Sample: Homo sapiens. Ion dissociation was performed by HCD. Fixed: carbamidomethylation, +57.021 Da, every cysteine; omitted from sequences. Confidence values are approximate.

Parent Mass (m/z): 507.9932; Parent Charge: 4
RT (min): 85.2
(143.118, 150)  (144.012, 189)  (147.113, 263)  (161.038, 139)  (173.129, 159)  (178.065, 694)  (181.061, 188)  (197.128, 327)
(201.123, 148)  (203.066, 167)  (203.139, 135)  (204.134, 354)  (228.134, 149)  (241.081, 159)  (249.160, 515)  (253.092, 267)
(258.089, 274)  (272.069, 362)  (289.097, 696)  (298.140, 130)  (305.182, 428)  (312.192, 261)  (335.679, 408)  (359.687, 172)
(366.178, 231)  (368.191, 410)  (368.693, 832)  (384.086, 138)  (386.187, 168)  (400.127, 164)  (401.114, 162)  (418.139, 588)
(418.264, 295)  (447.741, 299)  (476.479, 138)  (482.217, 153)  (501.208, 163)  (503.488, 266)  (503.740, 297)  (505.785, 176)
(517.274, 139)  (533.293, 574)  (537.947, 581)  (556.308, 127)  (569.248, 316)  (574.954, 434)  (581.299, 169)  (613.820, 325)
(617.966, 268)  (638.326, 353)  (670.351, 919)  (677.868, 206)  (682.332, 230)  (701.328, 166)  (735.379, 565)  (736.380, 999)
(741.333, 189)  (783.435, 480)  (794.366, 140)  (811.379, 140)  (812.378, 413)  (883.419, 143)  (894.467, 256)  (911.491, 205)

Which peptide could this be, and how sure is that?
CQEPCKDTVQIHDITGK
Confidence: 99%

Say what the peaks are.
147.113 is y1, 201.123 is y4-17^2, 204.134 is y2, 228.134 is internal VQ, 253.092 is internal HD, 258.089 is internal PC, 272.069 is b2-17, 289.097 is b2, 305.182 is y3, 335.679 is y6^2, 366.178 is internal IHD, 386.187 is internal PCK, 400.127 is b3-18, 401.114 is b3-17, 418.139 is b3, 418.264 is y4, 447.741 is y8-17^2, 501.208 is internal PCKD, 503.488 is precursor-18^4, 503.740 is precursor-17^4, 505.785 is y9^2, 533.293 is y5, 537.947 is y14^3, 556.308 is y10^2, 613.820 is y11^2, 670.351 is y6, 677.868 is y12^2, 701.328 is internal PCKDTV, 783.435 is y7, 894.467 is y8-17, 911.491 is y8

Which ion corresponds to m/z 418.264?
Ion y4 is the peak at m/z 418.264: the last 4 residues (ITGK), charge 1+.

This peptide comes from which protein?
Fibrinogen gamma chain (FGG, P02679), residues 161 to 177.

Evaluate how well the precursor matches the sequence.
Calculated m/z 507.9924 implies an error of +1.6 ppm.